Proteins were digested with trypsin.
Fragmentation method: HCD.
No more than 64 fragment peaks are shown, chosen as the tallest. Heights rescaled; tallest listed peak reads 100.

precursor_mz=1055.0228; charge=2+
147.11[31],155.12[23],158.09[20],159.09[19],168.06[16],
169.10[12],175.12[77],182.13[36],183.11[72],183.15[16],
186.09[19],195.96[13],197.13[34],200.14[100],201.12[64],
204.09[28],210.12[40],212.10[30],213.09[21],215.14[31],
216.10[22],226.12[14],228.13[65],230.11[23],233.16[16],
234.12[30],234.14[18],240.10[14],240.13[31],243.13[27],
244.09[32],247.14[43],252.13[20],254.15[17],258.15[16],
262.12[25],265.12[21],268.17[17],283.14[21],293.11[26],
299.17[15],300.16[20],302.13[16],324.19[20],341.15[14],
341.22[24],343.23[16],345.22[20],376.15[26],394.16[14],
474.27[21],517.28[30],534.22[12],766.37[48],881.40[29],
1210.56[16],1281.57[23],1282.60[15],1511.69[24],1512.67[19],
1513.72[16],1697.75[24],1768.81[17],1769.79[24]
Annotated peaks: 175.12 -> y1 +R; 345.22 -> y3 +GL; 474.27 -> y4 +E; 766.37 -> y6 +YE; 881.40 -> y7 +D; 1210.56 -> y10 +TLD; 1281.57 -> y11 +A; 1511.69 -> y13 +TE; 1768.81 -> y16 +ASV; 228.13 -> b2 +QV; 341.22 -> b3 +I; 158.09 -> y1-NH3; 210.12 -> b2-H2O; 324.19 -> b3-NH3; 200.14 -> a2; 240.13 -> int ASV-H2O; 258.15 -> int ASV; 300.16 -> int EGL; 302.13 -> int TEA
Match: QVIASVTEATLDDYEEGLR (prob. 99%)
Calculated monoisotopic mass: 2108.0273 Da; Error: +1.8 ppm; Intensity explained: 37%; Bonds covered: 10 of 18; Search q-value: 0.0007; Measured neutral mass: 2108.031 Da; Stretches of unproven order: Q1-V2, A4-V6, T7-E8, T10-D12, Y14-E15, G17-L18